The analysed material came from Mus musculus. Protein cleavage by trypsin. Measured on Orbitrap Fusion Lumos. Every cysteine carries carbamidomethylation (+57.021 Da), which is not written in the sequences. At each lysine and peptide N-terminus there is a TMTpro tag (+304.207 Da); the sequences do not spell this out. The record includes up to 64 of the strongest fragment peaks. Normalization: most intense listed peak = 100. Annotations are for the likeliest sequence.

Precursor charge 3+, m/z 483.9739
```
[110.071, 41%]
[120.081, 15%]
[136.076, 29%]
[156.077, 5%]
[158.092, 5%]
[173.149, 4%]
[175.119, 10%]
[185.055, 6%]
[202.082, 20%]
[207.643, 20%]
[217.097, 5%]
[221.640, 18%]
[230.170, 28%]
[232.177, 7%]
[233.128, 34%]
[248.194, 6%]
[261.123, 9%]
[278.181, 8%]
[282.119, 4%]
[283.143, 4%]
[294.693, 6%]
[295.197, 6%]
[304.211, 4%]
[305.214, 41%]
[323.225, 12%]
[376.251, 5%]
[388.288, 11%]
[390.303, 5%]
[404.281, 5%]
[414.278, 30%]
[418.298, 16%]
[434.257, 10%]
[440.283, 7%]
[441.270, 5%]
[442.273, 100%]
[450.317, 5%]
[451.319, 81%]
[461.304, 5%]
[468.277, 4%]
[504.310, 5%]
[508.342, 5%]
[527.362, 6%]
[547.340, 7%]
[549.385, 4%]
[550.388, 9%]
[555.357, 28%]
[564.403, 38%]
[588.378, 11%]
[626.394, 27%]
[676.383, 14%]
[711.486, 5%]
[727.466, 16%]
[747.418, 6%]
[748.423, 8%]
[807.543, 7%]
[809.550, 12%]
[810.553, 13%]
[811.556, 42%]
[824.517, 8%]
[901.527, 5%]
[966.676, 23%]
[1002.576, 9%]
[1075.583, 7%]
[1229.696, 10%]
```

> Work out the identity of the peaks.
451.319 = y1, 564.403 = y2, 727.466 = y3, 824.517 = y4, 442.273 = b1, 221.640 = b1(2+), 555.357 = b2, 278.181 = b2(2+), 626.394 = b3, 414.278 = a1, 527.362 = a2, 233.128 = int(PY-CO), 261.123 = int(PY), 110.071 = Imm-H, 136.076 = Imm-Y, 305.214 = whole tag

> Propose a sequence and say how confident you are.
  HLAPYLK (prob. 98%)

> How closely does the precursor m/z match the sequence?
Calculated m/z 483.9740 implies an error of -0.1 ppm.

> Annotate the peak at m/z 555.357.
The annotation at m/z 555.357 is b2, which stands for the first 2 residues (HL), charge 1+.